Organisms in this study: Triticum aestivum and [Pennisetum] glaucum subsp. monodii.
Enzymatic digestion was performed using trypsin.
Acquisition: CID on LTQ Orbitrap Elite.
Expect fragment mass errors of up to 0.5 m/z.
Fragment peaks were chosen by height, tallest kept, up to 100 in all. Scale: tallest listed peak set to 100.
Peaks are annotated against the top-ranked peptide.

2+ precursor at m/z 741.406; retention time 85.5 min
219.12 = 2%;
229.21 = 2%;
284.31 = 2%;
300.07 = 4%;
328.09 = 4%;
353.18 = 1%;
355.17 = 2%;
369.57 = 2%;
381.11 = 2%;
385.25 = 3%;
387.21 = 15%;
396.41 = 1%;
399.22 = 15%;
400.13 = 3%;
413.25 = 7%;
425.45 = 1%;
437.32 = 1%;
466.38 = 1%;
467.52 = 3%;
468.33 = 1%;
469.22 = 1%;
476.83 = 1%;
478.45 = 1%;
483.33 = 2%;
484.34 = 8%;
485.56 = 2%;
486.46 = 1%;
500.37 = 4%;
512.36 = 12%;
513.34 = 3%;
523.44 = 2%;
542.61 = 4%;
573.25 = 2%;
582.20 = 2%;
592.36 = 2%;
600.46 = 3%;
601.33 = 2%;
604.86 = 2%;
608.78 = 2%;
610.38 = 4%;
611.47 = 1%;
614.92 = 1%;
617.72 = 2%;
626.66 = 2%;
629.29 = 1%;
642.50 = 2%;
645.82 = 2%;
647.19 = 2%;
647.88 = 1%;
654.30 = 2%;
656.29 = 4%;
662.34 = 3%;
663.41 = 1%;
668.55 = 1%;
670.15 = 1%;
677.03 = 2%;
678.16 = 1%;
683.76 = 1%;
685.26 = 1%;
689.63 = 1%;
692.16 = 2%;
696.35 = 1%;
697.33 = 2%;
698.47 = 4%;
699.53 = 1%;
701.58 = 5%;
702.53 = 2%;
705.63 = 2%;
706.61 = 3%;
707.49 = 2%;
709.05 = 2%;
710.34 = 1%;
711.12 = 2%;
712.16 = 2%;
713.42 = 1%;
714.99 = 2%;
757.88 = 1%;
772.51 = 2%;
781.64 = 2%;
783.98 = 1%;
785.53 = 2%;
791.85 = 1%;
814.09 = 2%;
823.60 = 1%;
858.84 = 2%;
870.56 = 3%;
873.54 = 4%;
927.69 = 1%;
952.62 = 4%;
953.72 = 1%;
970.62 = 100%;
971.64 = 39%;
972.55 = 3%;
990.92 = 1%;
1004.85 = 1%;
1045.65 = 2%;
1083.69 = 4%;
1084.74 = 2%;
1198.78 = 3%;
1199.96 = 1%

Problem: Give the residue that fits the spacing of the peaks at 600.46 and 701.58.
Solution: The gap comes to 101.12. The residue that fits is threonine (T), residue mass 101.05.

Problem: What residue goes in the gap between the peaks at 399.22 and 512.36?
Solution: That is a gap of 113.14, so it matches leucine or isoleucine (L/I) (residue mass 113.08).

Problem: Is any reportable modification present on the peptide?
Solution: Nope.

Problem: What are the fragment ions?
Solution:
ion	m/z
b4	399.22
b4 isotope	400.13
a5	484.34
b5	512.36
b5 isotope	513.34
y9^2+	542.61
y4	600.46
y5	701.58
y5 isotope	702.53
y6	772.51
y7	873.54
y8-H2O	952.62
y8-H2O isotope	953.72
y8	970.62
y8 isotope	971.64
y9	1083.69
y9 isotope	1084.74
y10	1198.78
y10 isotope	1199.96

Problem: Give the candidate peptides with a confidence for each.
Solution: VALDIPTATYYVR (prob. 99%)

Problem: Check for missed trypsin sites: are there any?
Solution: No missed sites.

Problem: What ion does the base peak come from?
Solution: The peak at m/z 970.62 is the ion y8, which here means the last 8 residues (PTATYYVR), charge 1+.

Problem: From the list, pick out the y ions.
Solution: y4, y5, y6, y7, y8, y9 and y10.

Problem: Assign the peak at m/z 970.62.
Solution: You are looking at y8 at m/z 970.62, which corresponds to the last 8 residues (PTATYYVR), charge 1+.